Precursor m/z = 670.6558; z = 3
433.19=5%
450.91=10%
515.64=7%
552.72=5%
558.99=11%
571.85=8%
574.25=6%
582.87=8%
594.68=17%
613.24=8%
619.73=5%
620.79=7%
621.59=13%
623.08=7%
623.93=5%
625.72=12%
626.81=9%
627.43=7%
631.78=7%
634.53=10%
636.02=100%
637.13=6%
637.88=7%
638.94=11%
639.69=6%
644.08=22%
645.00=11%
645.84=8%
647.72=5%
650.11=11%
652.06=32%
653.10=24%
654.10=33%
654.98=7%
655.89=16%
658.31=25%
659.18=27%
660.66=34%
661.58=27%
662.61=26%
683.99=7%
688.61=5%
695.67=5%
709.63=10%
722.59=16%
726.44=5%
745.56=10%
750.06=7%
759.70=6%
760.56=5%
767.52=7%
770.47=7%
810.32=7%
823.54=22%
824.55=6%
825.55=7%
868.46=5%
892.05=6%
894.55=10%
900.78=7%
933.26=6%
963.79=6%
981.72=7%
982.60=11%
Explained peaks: 722.59 -> y6 | 823.54 -> y7 +T | 894.55 -> y8 +A | 450.91 -> b9++ | 558.99 -> b11++ +ES | 594.68 -> b12++ +A | 636.02 -> b13-H2O++ | 824.55 -> y7 isotope
What it could be:
#1 KKEETAAAAESATSETEEK | 0.99
Modified residues: none
Calculated monoisotopic mass: 2008.9437 Da
Precursor error: +0.9 ppm
Intensity explained: 24%
Backbone bonds with an ion: 4 of 18
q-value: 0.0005
Protein: RRM domain-containing protein (SELMODRAFT_418465, D8S5T1)
Position in protein: 264-282
Taxon: Selaginella moellendorffii
Observed mass: 2008.946 Da
Order not shown by the fragments: K1-A9, E10-S11, S14-K19

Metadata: Source species: Selaginella moellendorffii. Conditions of this sample: run type: fraction series; material: green tissue; extract: native protein extract, size exclusion chromatography; fraction: SEC fraction 12. Protease: trypsin. The mass spectrometer was Orbitrap Fusion Lumos. Fragments were measured at unit resolution, so match them within 0.5 m/z.